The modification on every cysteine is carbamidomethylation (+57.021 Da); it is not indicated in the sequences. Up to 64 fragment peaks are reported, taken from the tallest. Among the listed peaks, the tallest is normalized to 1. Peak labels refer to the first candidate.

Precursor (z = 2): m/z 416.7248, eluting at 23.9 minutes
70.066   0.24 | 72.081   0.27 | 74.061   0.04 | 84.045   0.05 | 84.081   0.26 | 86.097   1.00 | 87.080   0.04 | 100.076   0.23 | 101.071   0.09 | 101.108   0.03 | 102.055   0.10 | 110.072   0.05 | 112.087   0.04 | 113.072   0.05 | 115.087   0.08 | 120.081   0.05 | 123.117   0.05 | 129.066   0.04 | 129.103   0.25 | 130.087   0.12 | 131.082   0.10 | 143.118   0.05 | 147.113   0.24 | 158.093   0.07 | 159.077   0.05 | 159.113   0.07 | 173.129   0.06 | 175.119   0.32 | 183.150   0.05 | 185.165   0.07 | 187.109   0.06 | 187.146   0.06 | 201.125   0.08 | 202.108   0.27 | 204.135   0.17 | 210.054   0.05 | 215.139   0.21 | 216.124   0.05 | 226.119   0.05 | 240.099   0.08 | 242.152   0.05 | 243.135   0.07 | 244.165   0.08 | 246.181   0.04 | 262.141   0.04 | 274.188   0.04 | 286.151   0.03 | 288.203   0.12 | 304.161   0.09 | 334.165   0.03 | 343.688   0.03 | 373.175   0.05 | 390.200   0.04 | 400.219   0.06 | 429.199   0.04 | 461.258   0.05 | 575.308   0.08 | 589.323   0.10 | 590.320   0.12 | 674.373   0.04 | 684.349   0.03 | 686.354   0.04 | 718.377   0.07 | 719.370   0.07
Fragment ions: 72.081 [immonium V], 84.045 [immonium E-H2O], 84.081 [immonium K-NH3], 101.108 [immonium K], 102.055 [immonium E], 129.103 [y1-H2O], 130.087 [y1-NH3], 131.082 [a2], 147.113 [y1], 159.077 [b2], 246.181 [y2], 575.308 [y5], 674.373 [y6]
Putative peptide: ASVEEAVK (confidence 90%)
Modifications: none
Theoretical neutral mass: 831.4338 Da
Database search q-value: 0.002
Source protein: Hydroxysteroid dehydrogenase-like protein 2 (dhs-6, Q09979)
Residues: 82-89
Precursor neutral mass: 831.435 Da

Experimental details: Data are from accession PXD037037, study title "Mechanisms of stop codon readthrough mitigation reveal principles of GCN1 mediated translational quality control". Species listed for the study: Caenorhabditis elegans and Homo sapiens. Peptides were produced with trypsin as the protease. The instrument in this experiment was Q Exactive HF; ions were fragmented by HCD.